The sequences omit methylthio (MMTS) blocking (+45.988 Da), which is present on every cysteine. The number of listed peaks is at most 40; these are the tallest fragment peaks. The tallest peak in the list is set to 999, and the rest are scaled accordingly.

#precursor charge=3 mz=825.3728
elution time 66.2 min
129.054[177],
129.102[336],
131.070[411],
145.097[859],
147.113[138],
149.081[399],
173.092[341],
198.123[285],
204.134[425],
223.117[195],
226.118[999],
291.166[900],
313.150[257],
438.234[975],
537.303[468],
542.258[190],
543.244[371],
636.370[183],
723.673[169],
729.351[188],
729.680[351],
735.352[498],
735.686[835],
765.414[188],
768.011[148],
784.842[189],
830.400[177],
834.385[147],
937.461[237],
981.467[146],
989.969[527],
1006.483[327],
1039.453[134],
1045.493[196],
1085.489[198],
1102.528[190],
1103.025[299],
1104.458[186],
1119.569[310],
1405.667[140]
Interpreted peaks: 147.113 y1 | 204.134 y2 | 291.166 y3 | 438.234 y4 | 537.303 y5 | 636.370 y6 | 765.414 y7 | 937.461 y9 | 1104.458 y10 | 768.011 y21 3+ | 173.092 b2 | 129.102 y1-H2O | 1006.483 y10-H3PO4 | 1119.569 y11-H3PO4 | 1405.667 y14-H3PO4 | 989.969 y19-H3PO4 2+ | 1102.528 y21-H3PO4 2+ | 145.097 a2 | 198.123 int. PQ-CO | 226.118 int. PQ | 313.150 int. PQS | 542.258 int. PQSTQ | 1103.025 y21-H3PO4 2+ isotope
Assignment: TAPQSTQKENGDLS[+79.9663]GDEVVFSGK
Confidence: 98%
Elemental formula: C100H161N28O43P
Monoisotopic mass: 2473.1010 Da
Mass error: -1.8 ppm
Matched intensity: 65%
Observed mass: 2473.097 Da
Residues the ladder does not order: T1-A2, P3-L13, G15-D16

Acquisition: Source organism: Marchantia polymorpha. For digestion, trypsin was used. MS instrument: Orbitrap Exploris 480 | fragmentation: HCD.